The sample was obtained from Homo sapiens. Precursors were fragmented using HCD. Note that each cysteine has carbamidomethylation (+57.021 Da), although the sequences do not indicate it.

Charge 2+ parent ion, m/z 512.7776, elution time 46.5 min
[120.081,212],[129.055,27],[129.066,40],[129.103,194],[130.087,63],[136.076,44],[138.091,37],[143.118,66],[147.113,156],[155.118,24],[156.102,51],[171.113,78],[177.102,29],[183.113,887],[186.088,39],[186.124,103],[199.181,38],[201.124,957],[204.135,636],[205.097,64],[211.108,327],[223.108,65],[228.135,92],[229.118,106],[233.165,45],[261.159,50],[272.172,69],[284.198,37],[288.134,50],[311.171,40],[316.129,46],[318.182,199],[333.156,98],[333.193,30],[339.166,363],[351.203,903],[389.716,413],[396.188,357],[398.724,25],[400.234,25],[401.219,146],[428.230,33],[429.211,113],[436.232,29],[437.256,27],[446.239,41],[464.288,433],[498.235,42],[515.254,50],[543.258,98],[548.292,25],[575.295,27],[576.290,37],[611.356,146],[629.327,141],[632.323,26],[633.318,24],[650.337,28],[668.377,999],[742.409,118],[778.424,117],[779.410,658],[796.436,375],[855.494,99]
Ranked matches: {"EVQGFLFGK": "near certain, 99%"}
PTMs: none | Calculated mass: 1023.5389 Da | Intensity explained: 71% | Neutral mass: 1023.541 Da | Order not shown by the fragments: E1-V2
Peak identities:
120.081	immonium F
129.103	y1-H2O
130.087	y1-NH3
147.113	y1
177.102	int GF-CO
186.088	int QG
186.124	y2-H2O
201.124	a2
204.135	y2
205.097	int GF
211.108	b2-H2O
228.135	int VQ
229.118	b2
233.165	int FL-CO
261.159	int FL
318.182	int GFL
333.156	int QGF
333.193	y3-H2O
339.166	b3-H2O
351.203	y3
396.188	b4-H2O
398.724	y7(2+)
446.239	int QGFL
464.288	y4
543.258	b5-H2O
611.356	y5
668.377	y6
779.410	y7-NH3
796.436	y7